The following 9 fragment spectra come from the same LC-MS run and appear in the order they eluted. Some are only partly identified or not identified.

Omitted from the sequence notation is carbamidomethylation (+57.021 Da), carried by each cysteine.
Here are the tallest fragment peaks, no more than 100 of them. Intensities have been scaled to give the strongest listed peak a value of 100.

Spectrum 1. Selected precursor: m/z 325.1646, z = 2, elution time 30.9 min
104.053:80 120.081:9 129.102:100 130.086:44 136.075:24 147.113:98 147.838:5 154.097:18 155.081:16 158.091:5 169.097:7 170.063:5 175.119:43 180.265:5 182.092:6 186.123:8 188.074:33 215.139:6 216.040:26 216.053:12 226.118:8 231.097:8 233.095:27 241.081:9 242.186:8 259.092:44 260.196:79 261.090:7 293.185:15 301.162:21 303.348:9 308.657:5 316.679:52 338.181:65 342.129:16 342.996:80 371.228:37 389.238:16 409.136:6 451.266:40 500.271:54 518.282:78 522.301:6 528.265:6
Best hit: unassigned

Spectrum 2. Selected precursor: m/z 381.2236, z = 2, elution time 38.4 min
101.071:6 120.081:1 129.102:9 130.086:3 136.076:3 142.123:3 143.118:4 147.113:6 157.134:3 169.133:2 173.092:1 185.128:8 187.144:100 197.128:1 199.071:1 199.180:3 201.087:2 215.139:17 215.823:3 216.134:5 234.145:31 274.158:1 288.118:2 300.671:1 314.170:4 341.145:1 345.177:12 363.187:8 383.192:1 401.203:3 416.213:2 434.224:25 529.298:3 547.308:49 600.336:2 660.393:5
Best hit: TLTGEIK (toss-up)
Peak annotations:
y1-H2O 129.102
y1-NH3 130.086
y1 147.113
a2 187.144
b2-H2O 197.128
b2 215.139
y5++ 274.158
internal TGE 288.118
internal LTGE 401.203
y5-H2O 529.298
y5 547.308
y6 660.393

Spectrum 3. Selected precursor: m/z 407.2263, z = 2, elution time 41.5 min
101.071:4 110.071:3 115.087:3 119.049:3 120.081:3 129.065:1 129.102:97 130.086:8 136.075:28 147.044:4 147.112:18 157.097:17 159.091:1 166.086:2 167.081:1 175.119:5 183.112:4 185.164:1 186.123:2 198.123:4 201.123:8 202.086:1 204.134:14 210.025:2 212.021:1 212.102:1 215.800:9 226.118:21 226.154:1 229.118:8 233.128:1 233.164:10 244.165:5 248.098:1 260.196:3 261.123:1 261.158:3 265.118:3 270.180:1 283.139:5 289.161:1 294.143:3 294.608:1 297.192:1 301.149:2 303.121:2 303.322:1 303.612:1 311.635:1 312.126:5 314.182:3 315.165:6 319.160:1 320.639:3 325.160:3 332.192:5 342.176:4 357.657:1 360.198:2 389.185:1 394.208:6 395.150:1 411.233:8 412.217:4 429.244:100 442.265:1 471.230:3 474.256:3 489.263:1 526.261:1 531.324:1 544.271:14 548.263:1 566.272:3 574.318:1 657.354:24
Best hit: GVLDPQGK (near certain)
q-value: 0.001
Peak annotations:
immonium Q 101.071
a2 129.102
y1-NH3 130.086
y1 147.112
b2 157.097
y2-H2O 186.123
internal PQ-CO 198.123
internal LD-CO 201.123
y2 204.134
internal PQ 226.118
internal LD 229.118
b3 270.180
internal PQG 283.139
y3-H2O 314.182
y3-NH3 315.165
y3 332.192
y4-H2O 411.233
y4-NH3 412.217
y4 429.244
y5-H2O 526.261
y5 544.271
y6 657.354

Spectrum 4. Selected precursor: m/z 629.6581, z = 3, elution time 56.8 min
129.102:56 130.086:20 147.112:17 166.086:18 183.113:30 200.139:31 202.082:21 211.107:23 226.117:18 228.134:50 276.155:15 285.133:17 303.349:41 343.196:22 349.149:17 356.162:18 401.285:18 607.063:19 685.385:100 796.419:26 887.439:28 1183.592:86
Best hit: LNSNFKPTGDQPQAIEK (very likely)
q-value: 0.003
Peak annotations:
y1-H2O 129.102
y1-NH3 130.086
y1 147.112
a2 200.139
internal NS 202.082
b2-NH3 211.107
internal QP 226.117
b2 228.134
y2 276.155
y6++ 343.196
internal SNF 349.149
y6 685.385
y7-NH3 796.419
y16++ 887.439
y11 1183.592

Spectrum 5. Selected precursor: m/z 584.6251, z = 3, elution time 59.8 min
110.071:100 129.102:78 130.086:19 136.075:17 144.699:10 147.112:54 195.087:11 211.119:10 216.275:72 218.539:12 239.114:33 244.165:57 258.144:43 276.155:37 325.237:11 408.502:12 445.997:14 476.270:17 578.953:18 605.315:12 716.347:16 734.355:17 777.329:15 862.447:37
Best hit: HTGYFGNLKEETVEK (near certain)
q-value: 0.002
Peak annotations:
immonium H 110.071
y1-H2O 129.102
y1-NH3 130.086
immonium Y 136.075
y1 147.112
a2 211.119
b2 239.114
y2-H2O 258.144
y2 276.155
y4 476.270
parent-NH3+++ 578.953
y5 605.315
y6-H2O 716.347
y6 734.355
b7 777.329
y7 862.447

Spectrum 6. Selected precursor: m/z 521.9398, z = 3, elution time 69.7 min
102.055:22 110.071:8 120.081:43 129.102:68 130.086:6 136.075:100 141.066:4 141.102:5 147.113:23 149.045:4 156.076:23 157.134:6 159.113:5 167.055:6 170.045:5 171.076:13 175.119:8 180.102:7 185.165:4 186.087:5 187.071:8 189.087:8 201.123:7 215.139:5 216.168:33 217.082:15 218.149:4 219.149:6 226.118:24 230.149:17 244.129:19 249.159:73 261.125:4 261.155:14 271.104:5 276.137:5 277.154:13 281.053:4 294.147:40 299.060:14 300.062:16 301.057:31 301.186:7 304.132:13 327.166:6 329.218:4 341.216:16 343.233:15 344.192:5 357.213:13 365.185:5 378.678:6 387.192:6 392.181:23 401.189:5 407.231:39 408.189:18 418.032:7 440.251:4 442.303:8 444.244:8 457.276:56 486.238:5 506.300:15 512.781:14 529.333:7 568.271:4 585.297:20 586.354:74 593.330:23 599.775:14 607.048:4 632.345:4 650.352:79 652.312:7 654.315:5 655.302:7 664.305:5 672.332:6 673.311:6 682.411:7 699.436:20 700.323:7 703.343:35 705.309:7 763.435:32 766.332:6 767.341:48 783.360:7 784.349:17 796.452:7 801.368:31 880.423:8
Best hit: unknown

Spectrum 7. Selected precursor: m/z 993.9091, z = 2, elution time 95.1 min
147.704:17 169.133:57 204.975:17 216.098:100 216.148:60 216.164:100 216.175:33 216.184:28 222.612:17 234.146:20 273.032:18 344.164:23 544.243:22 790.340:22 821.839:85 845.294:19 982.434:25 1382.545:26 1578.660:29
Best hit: NTEPVM(+15.99)DSDGSFFM(+15.99)YSK (very likely)
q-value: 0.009
Peak annotations:
b2 216.098
y2 234.146
internal PVM(+15.99) 344.164
y4 544.243
y14++ 821.839
y8 982.434

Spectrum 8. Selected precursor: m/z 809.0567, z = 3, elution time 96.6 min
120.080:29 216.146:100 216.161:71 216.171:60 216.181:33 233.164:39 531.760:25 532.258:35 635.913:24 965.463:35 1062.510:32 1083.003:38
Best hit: IFDTTLRDGEQSPGASMTIEEK (toss-up)
Peak annotations:
immonium F 120.080
a2 233.164
y10++ 531.760
y9 965.463
y10 1062.510
y20++ 1083.003

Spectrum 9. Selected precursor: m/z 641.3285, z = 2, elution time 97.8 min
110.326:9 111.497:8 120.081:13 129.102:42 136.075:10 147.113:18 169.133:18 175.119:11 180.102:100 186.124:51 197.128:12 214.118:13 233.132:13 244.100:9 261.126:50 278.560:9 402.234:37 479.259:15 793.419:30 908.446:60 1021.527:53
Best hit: IM(+15.99)IDTNVNAFK (very likely)
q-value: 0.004
Peak annotations:
immonium F 120.081
y1-H2O 129.102
y1 147.113
internal NV-CO 186.124
b2-CH4SO 197.128
internal NV 214.118
a2 233.132
b2 261.126
y4 479.259
y7 793.419
y8 908.446
y9 1021.527

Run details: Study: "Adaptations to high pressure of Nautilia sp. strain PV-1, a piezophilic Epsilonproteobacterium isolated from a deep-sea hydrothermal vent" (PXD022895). Sample from Nautilia sp. PV-1. Recorded for this sample: strain: PV-1; material: cells; genome: NZ_CP026530. Enzyme: trypsin. Recorded on Q Exactive HF.